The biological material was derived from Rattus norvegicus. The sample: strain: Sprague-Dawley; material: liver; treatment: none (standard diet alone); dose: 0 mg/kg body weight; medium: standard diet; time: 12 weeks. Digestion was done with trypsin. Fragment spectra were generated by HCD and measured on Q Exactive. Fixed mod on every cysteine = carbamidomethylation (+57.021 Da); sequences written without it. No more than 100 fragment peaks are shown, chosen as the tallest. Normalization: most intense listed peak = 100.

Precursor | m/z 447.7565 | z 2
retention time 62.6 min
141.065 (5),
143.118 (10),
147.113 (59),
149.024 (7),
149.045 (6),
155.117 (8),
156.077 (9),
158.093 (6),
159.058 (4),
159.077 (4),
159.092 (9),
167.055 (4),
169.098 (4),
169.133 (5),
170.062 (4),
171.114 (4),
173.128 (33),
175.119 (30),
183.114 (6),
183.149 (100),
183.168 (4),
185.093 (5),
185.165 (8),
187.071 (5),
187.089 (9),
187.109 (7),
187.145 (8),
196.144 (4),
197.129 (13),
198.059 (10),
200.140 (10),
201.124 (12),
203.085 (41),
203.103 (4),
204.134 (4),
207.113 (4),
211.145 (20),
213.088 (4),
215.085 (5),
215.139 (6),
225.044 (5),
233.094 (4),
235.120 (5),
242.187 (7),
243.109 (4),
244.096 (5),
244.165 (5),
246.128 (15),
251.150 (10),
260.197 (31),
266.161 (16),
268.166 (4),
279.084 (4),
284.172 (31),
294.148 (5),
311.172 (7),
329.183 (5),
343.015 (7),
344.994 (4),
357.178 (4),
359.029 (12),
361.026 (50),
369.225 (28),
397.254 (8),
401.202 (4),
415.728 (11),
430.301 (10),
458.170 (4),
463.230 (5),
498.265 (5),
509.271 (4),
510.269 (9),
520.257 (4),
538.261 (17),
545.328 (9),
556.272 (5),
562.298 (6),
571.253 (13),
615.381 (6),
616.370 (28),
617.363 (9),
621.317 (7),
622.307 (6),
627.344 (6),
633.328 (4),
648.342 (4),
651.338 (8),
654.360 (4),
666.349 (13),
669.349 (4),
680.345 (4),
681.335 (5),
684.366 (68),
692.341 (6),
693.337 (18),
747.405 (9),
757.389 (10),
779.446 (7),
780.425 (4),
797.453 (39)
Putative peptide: PLGTELHK (98%)
Chemical formula: C40H67N11O12
Calculated monoisotopic mass: 893.4971 Da
Mass error: +1.5 ppm
Matched intensity: 33%
Backbone bonds with an ion: 6 of 7
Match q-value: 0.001
Protein: Apolipoprotein A-I (Apoa1, P04639)
Residues: 144-151
Species: Rattus norvegicus
Neutral mass: 893.498 Da
Specificity: one end was not made by the enzyme
Order taken from the database: T4-E5
Ion assignments:
147.113,y(1)+
284.172,y(2)+
397.254,y(3)+
627.344,y(5)+
684.366,y(6)+
797.453,y(7)+
211.145,b(2)+
268.166,b(3)+
266.161,y(2)-H2O+
509.271,y(4)-NH3+
666.349,y(6)-H2O+
779.446,y(7)-H2O+
780.425,y(7)-NH3+
183.149,a(2)+
401.202,int. LGTE